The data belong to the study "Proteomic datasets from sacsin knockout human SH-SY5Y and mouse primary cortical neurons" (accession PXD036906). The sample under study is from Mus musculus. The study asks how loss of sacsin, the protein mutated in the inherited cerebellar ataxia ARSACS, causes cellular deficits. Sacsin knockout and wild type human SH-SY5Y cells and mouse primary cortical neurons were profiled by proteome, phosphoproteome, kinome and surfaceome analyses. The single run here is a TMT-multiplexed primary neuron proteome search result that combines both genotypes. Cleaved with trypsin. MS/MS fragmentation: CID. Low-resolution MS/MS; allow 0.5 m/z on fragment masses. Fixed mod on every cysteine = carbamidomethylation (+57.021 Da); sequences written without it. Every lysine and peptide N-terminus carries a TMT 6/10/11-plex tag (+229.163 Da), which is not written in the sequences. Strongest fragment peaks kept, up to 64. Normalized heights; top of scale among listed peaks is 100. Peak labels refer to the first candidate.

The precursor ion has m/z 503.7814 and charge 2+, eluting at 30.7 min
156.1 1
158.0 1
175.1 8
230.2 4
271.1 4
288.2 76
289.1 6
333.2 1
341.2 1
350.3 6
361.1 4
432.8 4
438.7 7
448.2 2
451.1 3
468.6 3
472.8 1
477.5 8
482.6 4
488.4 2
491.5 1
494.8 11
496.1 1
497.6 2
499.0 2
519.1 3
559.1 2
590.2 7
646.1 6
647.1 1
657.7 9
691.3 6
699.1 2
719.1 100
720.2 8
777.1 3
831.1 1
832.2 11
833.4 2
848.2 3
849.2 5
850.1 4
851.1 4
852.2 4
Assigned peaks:
175.1 → y1 +R
288.2 → y2 +L
646.1 → y6
361.1 → b1 +M
448.2 → b2 +S
519.1 → b3 +A
590.2 → b4 +A
719.1 → b5 +E
832.2 → b6 +L
691.3 → a5
494.8 → prec-H2O++
647.1 → y6 iso1
720.2 → b5 iso1
Top hit: MSAAELR
Match probability: 0.98
PTMs: only the fixed ones
Molecular formula: C39[13C]4H76N11[15N]O13S
Error: +0.2 ppm
Intensity explained: 71%
Backbone bonds with an ion: 6 of 6
Protein match: Unconventional myosin-XVIIIa (Myo18a, Q9JMH9)
Taxon: Mus musculus
Order not fixed by the main ion series: none